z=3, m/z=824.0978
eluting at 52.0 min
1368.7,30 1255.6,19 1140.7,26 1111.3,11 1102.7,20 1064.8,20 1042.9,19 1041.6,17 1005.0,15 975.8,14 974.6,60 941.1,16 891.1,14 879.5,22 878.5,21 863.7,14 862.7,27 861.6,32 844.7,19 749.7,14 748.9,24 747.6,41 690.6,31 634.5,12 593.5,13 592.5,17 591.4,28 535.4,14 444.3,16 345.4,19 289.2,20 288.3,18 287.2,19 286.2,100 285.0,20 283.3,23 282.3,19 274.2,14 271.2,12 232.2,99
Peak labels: y2 = 232.2 | y3 = 345.4 | y4 = 444.3 | a2 = 535.4 | y5 = 591.4 | b3 = 634.5 | y6 = 690.6 | y7 = 747.6 | b11 2+ = 748.9 | y8 or y16 2+ = 861.6 | b5 = 878.5 | b14 2+ = 891.1 | y9 = 974.6 | y9 M+1 = 975.8 | b6 = 1041.6 | y11 = 1102.7 | b18-H2O 2+ = 1111.3 | b7 = 1140.7 | b8 = 1255.6 | b9 = 1368.7
Candidate peptides: {"[+304.2054]-EEADEYVDIGALNGVFVLGR": "near certain"}
Molecular formula: C103[13C]7H172N27[15N]O36; Calculated monoisotopic mass: 2469.2694 Da; Cleavages seen: 13 of 19; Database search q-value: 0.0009; Protein match: ATP-citrate synthase (Acly, P16638); Neutral mass: 2469.272 Da; Stretches of unproven order: E1-A3, D4-E5, G10-A11, L12-N13, G19-R20

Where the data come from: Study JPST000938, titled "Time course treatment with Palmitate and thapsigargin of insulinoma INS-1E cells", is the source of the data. Sampled organism(s): Rattus rattus. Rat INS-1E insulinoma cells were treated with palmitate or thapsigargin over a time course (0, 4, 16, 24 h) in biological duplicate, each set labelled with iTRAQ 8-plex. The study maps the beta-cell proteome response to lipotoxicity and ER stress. Experimental condition: material: INS-1E insulinoma cells; strain: INS-1E. Protease for the digest: trypsin. Acquisition details: instrument LTQ Orbitrap Velos, fragmentation CID. Fragment masses are of low resolution, good to about 0.5 m/z.